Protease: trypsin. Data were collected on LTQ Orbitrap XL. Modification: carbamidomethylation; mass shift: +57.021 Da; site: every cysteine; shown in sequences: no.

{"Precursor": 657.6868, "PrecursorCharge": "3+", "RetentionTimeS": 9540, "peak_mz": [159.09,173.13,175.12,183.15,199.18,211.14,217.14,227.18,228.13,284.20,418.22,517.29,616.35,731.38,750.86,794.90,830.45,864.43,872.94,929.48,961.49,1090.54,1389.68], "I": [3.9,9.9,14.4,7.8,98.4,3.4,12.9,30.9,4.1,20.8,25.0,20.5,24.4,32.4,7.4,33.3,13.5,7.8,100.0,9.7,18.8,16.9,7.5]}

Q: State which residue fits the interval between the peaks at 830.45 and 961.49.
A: The spacing of 131.04 matches methionine (M), whose residue mass is 131.04.

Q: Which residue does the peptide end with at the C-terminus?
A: Arginine, i.e. R.

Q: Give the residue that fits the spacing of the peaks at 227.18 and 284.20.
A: Gap of 57.02 observed, consistent with residue mass 57.02 for glycine (G).

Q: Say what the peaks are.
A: 159.09 is immonium W | 175.12 is y1 | 199.18 is a2 | 227.18 is b2 | 228.13 is int. GVA | 284.20 is b3 | 418.22 is y3 | 517.29 is y4 | 616.35 is y5 | 731.38 is y6 | 750.86 is y13-NH3^2 | 794.90 is y14^2 | 830.45 is y7 | 864.43 is y16-NH3^2 | 872.94 is y16^2 | 929.48 is y17^2 | 961.49 is y8 | 1090.54 is y9 | 1389.68 is y12

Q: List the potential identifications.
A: IIGVAQGNKEMVDVVGWR - high, 99%